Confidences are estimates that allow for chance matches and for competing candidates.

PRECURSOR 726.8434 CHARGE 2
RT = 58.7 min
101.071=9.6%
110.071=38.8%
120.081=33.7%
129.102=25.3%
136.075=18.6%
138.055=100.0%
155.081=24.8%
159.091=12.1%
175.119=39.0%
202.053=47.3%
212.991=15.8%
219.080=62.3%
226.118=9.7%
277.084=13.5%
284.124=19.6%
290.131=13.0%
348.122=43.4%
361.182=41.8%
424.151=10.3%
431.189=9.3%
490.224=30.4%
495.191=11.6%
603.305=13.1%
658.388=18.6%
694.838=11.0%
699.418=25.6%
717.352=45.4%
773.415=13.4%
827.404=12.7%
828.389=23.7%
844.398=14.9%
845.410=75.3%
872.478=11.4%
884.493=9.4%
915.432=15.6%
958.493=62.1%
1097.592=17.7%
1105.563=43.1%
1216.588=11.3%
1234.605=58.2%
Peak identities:
ion	m/z
y_1 +R	175.119
y_3 +GE	361.182
y_4 +E	490.224
y_5 +I	603.305
y_6 +N	717.352
y_7 +Q	845.410
y_8 +L	958.493
y_9 +F	1105.563
y_10 +E	1234.605
b_2 +AM[Oxidation]	219.080
b_3 +E	348.122
b_4 +F	495.191
y_7-H2O	827.404
y_7-NH3	828.389
y_10-H2O	1216.588
b_2-CH4SO	155.081
b_3-CH4SO	284.124
b_4-CH4SO	431.189
precursor-CH4SO++	694.838
int M[Oxidation]E	277.084
int M[Oxidation]EF	424.151
Q immonium	101.071
F immonium	120.081
Putative peptide: AM[Oxidation]EFLQNIEGER
Match probability: 0.99
Other contenders: none found
Molecular formula: C61H97N17O22S; Monoisotopic mass: 1451.6715 Da; Intensity explained: 63%; Backbone bonds with an ion: 9 of 11; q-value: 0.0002; Neutral mass: 1451.672 Da

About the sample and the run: The sample analysed here came from Dreissena polymorpha. Cleaved with trypsin. Spectra from Q Exactive HF.